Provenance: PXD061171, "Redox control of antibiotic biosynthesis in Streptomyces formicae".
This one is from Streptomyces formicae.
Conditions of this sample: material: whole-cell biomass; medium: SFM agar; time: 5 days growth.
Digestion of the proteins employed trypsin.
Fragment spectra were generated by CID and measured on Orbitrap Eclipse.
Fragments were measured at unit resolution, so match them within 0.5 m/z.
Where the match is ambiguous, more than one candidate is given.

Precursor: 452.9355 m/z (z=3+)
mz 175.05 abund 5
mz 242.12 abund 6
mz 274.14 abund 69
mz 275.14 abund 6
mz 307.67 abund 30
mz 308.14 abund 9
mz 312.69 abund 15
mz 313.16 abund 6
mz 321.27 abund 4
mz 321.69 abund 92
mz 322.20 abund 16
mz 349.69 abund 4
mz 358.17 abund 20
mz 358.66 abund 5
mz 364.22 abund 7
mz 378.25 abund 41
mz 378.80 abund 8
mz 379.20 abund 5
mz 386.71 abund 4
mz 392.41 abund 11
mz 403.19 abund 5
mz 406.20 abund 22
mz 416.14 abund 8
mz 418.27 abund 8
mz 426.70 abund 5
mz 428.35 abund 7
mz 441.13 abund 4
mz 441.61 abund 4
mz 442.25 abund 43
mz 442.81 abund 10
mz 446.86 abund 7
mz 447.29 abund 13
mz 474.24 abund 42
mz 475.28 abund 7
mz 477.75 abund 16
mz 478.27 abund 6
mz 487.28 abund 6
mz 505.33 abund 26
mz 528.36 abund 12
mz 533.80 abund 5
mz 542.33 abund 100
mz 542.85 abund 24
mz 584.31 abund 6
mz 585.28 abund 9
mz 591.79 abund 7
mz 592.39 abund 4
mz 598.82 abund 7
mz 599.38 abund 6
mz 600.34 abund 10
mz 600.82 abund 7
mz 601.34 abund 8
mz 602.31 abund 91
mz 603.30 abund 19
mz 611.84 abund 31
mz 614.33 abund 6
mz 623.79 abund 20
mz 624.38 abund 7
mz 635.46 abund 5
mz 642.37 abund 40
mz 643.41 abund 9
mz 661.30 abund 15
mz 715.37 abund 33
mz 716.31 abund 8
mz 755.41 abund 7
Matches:
1. [TMTpro]-LSHLQAEVR | 99%
Elemental formula: C53[13C]7H102N16[15N]2O17 | Precursor mass error: +0.1 ppm | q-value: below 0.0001 | From protein: Peptide chain release factor 2 (prfB, A0ABY3WTM0) | Protein positions: 59-67 | Species: Streptomyces formicae | Neutral mass: 1355.785 Da | Stretches of unproven order: none
Ions assigned:
b7++	542.33
b3++	321.69
y5	602.31
y2	274.14
b5++	442.25
y4	474.24
b4++	378.25
b3	642.37
y6	715.37
b2	505.33
y6++	358.17
y5 M+1	603.30
b6++	477.75
p-H2O+++	447.29
y5-NH3	585.28
b3 M+1	643.41
b1	418.27
y6 M+1	716.31
b3-H2O	624.38
y4 M+1	475.28
b4	755.41
b8++	591.79
y5-H2O	584.31
b2-H2O	487.28
a3	614.33
y7++	426.70
y3	403.19
y1	175.05